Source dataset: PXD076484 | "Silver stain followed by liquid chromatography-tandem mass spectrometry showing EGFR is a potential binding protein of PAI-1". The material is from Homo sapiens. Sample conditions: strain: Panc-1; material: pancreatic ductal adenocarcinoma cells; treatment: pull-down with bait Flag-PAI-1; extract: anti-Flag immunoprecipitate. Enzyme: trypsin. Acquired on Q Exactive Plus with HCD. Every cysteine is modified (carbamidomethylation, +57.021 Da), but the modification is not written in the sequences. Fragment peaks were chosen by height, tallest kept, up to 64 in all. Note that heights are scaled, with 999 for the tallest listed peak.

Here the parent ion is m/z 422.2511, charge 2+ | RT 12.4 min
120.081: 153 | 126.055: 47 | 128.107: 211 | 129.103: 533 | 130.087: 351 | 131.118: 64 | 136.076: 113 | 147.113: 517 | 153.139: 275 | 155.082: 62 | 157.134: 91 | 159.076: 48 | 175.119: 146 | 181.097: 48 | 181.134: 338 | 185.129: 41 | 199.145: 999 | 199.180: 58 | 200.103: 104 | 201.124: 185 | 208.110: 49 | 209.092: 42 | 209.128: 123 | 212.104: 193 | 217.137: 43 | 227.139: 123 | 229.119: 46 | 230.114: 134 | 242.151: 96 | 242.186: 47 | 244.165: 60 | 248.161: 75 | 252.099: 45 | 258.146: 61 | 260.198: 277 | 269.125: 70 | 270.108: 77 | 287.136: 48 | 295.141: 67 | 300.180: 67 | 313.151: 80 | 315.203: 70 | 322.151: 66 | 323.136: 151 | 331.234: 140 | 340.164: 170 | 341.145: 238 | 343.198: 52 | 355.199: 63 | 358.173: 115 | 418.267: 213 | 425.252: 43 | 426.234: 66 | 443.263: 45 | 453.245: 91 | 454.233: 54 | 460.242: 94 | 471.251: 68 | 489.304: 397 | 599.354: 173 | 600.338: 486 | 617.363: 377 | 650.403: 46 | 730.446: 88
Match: [+42.0106]-ALQASALK
Match probability: 0.85
Lower-ranked matches: none
Formula: C37H66N10O12
Calculated monoisotopic mass: 842.4862 Da
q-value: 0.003
Protein: Fructose-bisphosphate aldolase A (ALDOA, P04075)
Order not shown by the fragments: none
What each peak is: 129.103: y1-H2O | 130.087: y1-NH3 | 147.113: y1 | 157.134: internal-AL-CO | 159.076: internal-AS | 185.129: internal-AL | 199.145: a2 | 200.103: internal-QA | 201.124: y4-NH3²⁺ | 209.128: b2-H2O | 212.104: internal-ASA-H2O | 227.139: b2 | 230.114: internal-ASA | 242.151: internal-LQ | 242.186: y2-H2O | 260.198: y2 | 269.125: internal-QAS-H2O | 287.136: internal-QAS | 300.180: y6-H2O²⁺ | 331.234: y3 | 343.198: internal-ASAL | 355.199: b3 | 358.173: internal-QASA | 418.267: y4 | 426.234: b4 | 489.304: y5 | 599.354: y6-H2O | 600.338: y6-NH3 | 617.363: y6 | 730.446: y7